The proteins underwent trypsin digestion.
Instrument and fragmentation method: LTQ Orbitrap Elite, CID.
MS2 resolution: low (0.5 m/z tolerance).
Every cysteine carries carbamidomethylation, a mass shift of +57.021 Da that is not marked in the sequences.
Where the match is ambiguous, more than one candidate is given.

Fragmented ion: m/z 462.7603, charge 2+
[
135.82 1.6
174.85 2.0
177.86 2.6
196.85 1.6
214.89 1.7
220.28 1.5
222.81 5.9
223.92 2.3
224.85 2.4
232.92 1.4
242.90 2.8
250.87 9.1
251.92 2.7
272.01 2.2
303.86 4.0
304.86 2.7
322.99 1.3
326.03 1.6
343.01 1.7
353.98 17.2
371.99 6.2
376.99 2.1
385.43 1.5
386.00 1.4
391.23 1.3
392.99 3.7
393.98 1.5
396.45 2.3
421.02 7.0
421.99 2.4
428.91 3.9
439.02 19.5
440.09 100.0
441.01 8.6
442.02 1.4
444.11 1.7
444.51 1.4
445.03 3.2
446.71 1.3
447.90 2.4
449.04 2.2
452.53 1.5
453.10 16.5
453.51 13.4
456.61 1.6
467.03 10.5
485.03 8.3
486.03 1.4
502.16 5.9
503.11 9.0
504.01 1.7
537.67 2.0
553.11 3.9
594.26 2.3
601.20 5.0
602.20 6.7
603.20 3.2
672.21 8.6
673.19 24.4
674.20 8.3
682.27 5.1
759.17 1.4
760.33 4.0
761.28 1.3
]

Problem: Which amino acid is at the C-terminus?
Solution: Arginine, symbol R.

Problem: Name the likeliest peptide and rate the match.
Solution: ELEIPAPR
Estimated probability: 0.98

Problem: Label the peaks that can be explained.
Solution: y4 at 440.09, b3-H2O at 353.98, precursor-H2O^2 at 453.51, b4-H2O at 467.03, y4 iso1 at 441.01, b4 at 485.03, b3 at 371.99, y6 at 682.27, y5 at 553.11, b2 at 242.90, y2 at 272.01, b4 iso1 at 486.03

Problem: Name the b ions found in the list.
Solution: b2, b3 and b4.